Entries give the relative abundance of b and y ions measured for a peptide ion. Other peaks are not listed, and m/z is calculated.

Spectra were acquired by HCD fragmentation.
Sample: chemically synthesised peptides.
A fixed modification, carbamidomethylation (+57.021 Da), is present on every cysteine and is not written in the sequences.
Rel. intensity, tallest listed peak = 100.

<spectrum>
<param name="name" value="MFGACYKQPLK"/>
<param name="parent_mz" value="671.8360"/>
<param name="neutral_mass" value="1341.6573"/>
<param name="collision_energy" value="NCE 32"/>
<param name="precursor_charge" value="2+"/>
<mz>147.113 260.197 279.116 336.138 357.250 407.175 468.752 485.308 493.715 504.271 532.781 542.241 567.205 606.316 613.403 730.269 776.466 858.364 936.497 986.422 1007.534 1064.556 1083.475 1196.559 1211.624</mz>
<intensity>41 14 45 61 80 10 22 16 2 15 64 4 4 68 23 5 35 9 48 29 17 100 2 6 18</intensity>
<label>"y1" "y2" "b2" "b3" "y3" "b4" "y7++" "y4" "b8++" "y8++" "y9++" "b9++" "b5" "y10++" "y5" "b6" "y6" "b7" "y7" "b8" "y8" "y9" "b9" "b10" "y10"</label>
</spectrum>

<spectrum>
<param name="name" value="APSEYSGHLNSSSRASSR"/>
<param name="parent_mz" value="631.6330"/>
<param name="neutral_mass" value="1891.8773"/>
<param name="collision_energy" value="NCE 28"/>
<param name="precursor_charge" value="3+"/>
<mz>169.097 175.119 256.129 385.172 419.212 420.220 476.234 532.776 548.235 601.305 629.816 635.267 673.332 754.864 819.385 829.348 862.901 911.427 942.432</mz>
<intensity>13 1 6 8 1 1 4 6 5 12 25 2 48 55 27 1 100 8 1</intensity>
<label>"b2" "y1" "b3" "b4" "y8++" "y4" "y9++" "y10++" "b5" "y11++" "y12++" "b6" "y13++" "y14++" "y15++" "b8" "y16++" "y17++" "b9"</label>
</spectrum>

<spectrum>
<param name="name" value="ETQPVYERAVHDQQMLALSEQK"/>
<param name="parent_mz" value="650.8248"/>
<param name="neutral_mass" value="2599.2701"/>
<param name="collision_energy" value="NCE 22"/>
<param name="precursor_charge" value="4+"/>
<mz>147.113 231.098 275.171 302.669 338.187 394.729 404.214 491.246 587.299 604.330 628.320 675.367 682.674 714.351 715.697 748.048 777.371 788.451 790.734 906.920 919.492</mz>
<intensity>3 4 3 4 4 3 2 16 1 16 5 33 10 2 2 100 2 10 10 2 3</intensity>
<label>"y1" "b2" "y2" "y5++" "y6++" "y7++" "y3" "y4" "b10++" "y5" "y16+++" "y6" "y17+++" "y12++" "y18+++" "y19+++" "b13++" "y7" "y20+++" "b15++" "y8"</label>
</spectrum>

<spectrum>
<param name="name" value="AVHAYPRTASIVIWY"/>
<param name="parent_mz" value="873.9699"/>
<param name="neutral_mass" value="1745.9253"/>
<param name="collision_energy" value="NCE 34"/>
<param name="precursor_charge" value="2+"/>
<mz>182.081 308.172 368.160 379.209 527.775 542.272 584.317 633.851 1054.543 1167.627 1205.668 1266.695 1368.731 1379.779 1439.768</mz>
<intensity>12 71 50 46 72 19 100 85 28 66 34 96 19 70 13</intensity>
<label>"y1" "b3" "y2" "b4" "b10++" "b5" "b11++" "b12++" "b10" "b11" "y10" "b12" "y11" "b13" "y12"</label>
</spectrum>

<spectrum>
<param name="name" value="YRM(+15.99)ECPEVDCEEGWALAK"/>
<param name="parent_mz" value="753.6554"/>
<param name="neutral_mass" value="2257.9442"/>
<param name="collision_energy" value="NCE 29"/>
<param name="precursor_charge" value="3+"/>
<mz>147.113 218.150 320.172 331.234 378.644 402.271 427.170 491.691 532.247 541.226 588.350 596.250 598.739 645.372 678.755 752.343 756.280 774.414 853.333 903.457 964.866 982.376 1063.488 1081.444 1178.515 1196.471 1277.583 1503.678 1671.608</mz>
<intensity>22 34 4 21 13 30 16 43 20 16 14 23 9 45 2 15 100 44 2 34 2 62 36 20 59 13 19 3 3</intensity>
<label>"y1" "y2" "b2" "y3" "b5++" "y4" "b6++" "b7++" "y9++" "b8++" "y5" "b4" "b9++" "y6" "b10++" "y13++" "b5" "y7" "b6" "y8" "b15++" "b7" "y9" "b8" "y10" "b9" "y11" "y13" "b13"</label>
</spectrum>

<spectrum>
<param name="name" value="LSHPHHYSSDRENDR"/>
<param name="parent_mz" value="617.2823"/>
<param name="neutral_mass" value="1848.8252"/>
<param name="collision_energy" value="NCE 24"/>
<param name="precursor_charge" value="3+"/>
<mz>175.119 338.182 708.306 756.832 825.362 838.364</mz>
<intensity>11 24 6 100 6 11</intensity>
<label>"y1" "b3" "y11++" "y12++" "y13++" "b14++"</label>
</spectrum>